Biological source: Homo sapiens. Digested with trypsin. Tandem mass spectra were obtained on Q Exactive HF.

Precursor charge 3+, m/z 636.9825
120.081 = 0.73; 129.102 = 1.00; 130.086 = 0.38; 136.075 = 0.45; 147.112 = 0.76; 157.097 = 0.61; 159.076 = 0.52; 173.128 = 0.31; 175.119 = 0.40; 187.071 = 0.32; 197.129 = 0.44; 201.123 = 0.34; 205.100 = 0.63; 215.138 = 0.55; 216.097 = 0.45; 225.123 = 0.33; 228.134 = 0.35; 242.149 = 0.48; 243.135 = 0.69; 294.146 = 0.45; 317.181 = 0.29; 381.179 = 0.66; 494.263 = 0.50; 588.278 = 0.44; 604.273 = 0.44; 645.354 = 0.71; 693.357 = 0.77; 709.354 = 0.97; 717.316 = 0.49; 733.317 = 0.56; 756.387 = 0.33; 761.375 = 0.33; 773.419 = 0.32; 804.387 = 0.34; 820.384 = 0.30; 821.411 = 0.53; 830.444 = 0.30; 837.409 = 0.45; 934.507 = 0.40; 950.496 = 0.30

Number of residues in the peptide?
Its length is 16 residues.

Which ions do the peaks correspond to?
147.11 (y1), 294.15 (y2), 381.18 (y3), 494.26 (y4), 709.35 (y6), 837.41 (y7), 950.50 (y8), 588.28 (b5), 717.32 (b6), 129.10 (y1-H2O), 130.09 (y1-NH3), 317.18 (y3-CH4SO), 645.35 (y6-CH4SO), 820.38 (y7-NH3), 205.10 (a2)

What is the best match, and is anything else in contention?
TMQNLEIELQSQLSM[+15.9949]K (prob. 0.90)

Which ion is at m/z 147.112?
What appears at m/z 147.112 is y1, namely the last residue (K), charge 1+.

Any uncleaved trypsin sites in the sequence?
There are none.

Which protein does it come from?
Keratin, type I cytoskeletal 14 (KRT14, P02533), residues 337 to 352.

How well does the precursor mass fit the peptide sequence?
That is an error of -4.0 ppm, since the calculated m/z is 636.9850.